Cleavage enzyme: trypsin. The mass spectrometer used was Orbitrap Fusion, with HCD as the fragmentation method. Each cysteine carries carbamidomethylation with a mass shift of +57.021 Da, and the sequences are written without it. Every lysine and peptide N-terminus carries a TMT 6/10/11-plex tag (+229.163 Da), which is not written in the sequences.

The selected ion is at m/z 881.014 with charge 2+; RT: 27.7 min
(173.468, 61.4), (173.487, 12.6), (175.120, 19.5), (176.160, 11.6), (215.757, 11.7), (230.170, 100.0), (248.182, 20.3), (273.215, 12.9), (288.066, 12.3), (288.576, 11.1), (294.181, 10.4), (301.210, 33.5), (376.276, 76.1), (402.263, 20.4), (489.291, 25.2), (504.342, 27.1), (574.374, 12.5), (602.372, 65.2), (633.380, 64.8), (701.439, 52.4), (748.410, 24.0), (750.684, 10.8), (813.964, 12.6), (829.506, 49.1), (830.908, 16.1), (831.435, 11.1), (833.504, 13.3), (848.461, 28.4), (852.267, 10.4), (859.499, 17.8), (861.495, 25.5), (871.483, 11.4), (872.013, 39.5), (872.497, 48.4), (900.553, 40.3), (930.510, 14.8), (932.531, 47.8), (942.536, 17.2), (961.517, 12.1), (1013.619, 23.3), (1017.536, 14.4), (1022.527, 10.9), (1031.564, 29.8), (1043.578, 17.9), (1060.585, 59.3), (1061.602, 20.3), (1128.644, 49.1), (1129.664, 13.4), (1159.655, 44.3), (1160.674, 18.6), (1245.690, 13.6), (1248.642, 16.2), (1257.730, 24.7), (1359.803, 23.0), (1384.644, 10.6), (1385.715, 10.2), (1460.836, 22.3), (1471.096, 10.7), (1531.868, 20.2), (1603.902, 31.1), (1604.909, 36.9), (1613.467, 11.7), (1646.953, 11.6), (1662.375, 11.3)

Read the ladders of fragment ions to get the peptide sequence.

The precursor has m/z 881.014 and charge 2+, which gives a neutral mass of 1760.013 Da.

Here is the y series, read from the C-terminus and starting from water plus a proton (19.018):
y1 376.276: +357.258 = K(+229.16)
y2 504.342: +128.066 = Q
y3 633.380: +129.038 = E
y4 748.410: +115.030 = D
y5 861.495: +113.085 = L/I
y6 932.531: +71.036 = A
y7 1060.585: +128.054 = Q
y8 1159.655: +99.070 = V
y 1460.836: +301.181 = a gap that this step does not resolve
Remainder from the last y ion to MH+: 300.18 = A with the terminal +229.16

From a start of one proton (1.007), the b ions read from the N-terminal end:
b1 301.210: +300.203 = A with the terminal +229.16
b2 402.263: +101.053 = T
b3 489.291: +87.028 = S
b4 602.372: +113.081 = L/I
b5 701.439: +99.067 = V
b6 829.506: +128.067 = Q
b7 900.553: +71.047 = A
b8 1013.619: +113.066 = L/I
b9 1128.644: +115.025 = D
Taking water and the last b ion from MH+ leaves 614.37 = a gap that this step does not resolve

It matches ATSLVQALDEQK, which is 1760.009 Da by calculation. Telling L from I takes more than these masses.

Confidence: 0.99
Peak labels:
- 230.170: whole tag
- 273.215: a1
- 301.210: b1
- 376.276: y1
- 402.263: b2
- 489.291: b3
- 504.342: y2
- 602.372: b4
- 633.380: y3
- 701.439: b5
- 748.410: y4
- 829.506: b6
- 861.495: y5
- 872.013: precursor-H2O(2+)
- 872.497: precursor-NH3(2+)
- 900.553: b7
- 932.531: y6
- 1013.619: b8
- 1043.578: y7-NH3
- 1060.585: y7
- 1128.644: b9
- 1159.655: y8
- 1359.803: y10
- 1460.836: y11